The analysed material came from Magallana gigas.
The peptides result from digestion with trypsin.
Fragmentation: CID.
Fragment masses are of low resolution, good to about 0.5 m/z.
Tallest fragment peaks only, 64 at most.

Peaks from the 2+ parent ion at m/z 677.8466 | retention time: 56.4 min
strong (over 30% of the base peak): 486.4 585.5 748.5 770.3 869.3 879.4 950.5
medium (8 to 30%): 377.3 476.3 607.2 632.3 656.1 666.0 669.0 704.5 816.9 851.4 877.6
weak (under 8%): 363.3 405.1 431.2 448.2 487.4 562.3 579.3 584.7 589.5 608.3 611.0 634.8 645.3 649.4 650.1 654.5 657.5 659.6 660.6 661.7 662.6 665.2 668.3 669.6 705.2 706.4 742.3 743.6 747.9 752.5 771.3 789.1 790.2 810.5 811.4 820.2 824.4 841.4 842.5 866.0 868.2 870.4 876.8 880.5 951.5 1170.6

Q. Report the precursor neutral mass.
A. Applying (m/z − 1.00728) × 2 yields 1353.679 Da.

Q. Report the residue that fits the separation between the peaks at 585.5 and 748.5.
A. Subtraction gives 163.0, which matches the residue mass of tyrosine (Y) (163.1).

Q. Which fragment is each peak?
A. 486.4 (y4) | 585.5 (y5 +V) | 748.5 (y6 +Y) | 879.4 (y7 +M) | 950.5 (y8 +A) | 1170.6 (y10 +GY) | 405.1 (b4) | 476.3 (b5 +A) | 607.2 (b6 +M) | 770.3 (b7 +Y) | 869.3 (b8 +V) | 752.5 (b7-H2O) | 851.4 (b8-H2O) | 377.3 (a4) | 448.2 (a5) | 669.0 (precursor-H2O^2) | 487.4 (y4 isotope) | 608.3 (b6 isotope) | 771.3 (b7 isotope) | 870.4 (b8 isotope) | 880.5 (y7 isotope) | 951.5 (y8 isotope)

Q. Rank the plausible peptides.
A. ALGYAMYVPVDR - firm, 99%

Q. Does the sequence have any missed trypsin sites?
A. No missed sites.

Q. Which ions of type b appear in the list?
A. b4, b5, b6, b7 and b8.